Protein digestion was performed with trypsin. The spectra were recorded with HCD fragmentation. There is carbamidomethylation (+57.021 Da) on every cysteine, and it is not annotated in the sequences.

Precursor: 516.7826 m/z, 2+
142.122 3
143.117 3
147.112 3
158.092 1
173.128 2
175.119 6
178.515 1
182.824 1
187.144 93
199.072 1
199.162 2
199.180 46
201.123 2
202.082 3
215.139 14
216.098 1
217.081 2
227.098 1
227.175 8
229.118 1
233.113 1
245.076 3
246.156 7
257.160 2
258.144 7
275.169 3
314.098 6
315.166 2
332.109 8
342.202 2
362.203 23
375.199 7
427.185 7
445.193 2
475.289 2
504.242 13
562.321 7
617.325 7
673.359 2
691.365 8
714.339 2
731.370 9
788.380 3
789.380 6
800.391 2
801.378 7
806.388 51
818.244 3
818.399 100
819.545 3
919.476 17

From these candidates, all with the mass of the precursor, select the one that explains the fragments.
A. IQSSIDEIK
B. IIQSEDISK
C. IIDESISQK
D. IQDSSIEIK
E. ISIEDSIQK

IIDESISQK, candidate C. Matched b and y fragment ions: 2 for A, 4 for B, 10 for C, 2 for D and 5 for E.

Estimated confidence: secure
What each peak is: 147.11 y1+, 199.18 a2+, 227.18 b2+, 257.16 y2-H2O+, 258.14 y2-NH3+, 275.17 y2+, 314.10 internal DES-H2O, 332.11 internal DES, 342.20 b3+, 362.20 y3+, 445.19 internal IDES, 475.29 y4+, 562.32 y5+, 673.36 y6-H2O+, 691.37 y6+, 788.38 y7-H2O+, 806.39 y7+, 919.48 y8+
Probable second peptide in the scan: TISNLEEAR (2+), giving 175.12 y1+, 215.14 b2+, 246.16 y2+, 375.20 y3+, 504.24 y4+, 617.33 y5+, 731.37 y6+, 818.40 y7+